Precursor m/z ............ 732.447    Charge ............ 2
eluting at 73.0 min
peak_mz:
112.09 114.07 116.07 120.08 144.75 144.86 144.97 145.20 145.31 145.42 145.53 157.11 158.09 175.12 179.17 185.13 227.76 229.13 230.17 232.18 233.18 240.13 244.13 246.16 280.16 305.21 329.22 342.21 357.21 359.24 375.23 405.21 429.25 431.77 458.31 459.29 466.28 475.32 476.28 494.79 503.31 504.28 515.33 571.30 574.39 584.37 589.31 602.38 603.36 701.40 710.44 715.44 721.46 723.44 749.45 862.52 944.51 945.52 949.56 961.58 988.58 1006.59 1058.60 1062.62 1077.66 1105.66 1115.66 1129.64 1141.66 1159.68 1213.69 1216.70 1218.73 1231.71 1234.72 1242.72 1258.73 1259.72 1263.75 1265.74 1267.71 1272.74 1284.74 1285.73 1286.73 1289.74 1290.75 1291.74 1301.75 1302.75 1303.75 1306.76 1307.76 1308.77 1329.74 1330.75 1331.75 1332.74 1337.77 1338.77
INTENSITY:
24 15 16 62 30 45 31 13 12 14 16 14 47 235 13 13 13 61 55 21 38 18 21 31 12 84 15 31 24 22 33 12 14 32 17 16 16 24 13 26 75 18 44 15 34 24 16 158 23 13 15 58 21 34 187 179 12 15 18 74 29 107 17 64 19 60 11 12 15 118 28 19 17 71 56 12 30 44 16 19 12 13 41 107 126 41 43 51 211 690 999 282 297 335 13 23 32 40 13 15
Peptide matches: {"(tmtpro)-PTVFISGVIAR": "almost certain, 99%"}
Formula: C62[13C]7H115N15[15N]2O17; Share of listed intensity explained: 30%; Protein match: Death-associated protein 1 (DAP, P51397); Protein's organism: Homo sapiens
Peak assignments: [(112.09, "imm. R-NH3"), (120.08, "imm. F"), (157.11, "y1-H2O"), (158.09, "y1-NH3"), (175.12, "y1"), (229.13, "y2-NH3"), (244.13, "internal-SGV"), (246.16, "y2"), (305.21, "whole tag"), (342.21, "y3-NH3"), (357.21, "internal-ISGV"), (359.24, "y3"), (405.21, "internal-FISG"), (458.31, "y4"), (475.32, "a2"), (503.31, "b2"), (515.33, "y5"), (574.39, "a3"), (584.37, "b3-H2O"), (602.38, "b3"), (715.44, "y7"), (721.46, "a4"), (723.44, "parent-H2O++"), (749.45, "b4"), (862.52, "y8"), (949.56, "b6"), (961.58, "y9"), (988.58, "b7-H2O"), (1006.59, "b7"), (1062.62, "y10"), (1077.66, "a8"), (1105.66, "b8"), (1218.73, "b9")]

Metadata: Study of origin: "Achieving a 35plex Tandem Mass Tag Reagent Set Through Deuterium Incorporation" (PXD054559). The sample was obtained from Homo sapiens. Digested with trypsin. Acquired with HCD fragmentation.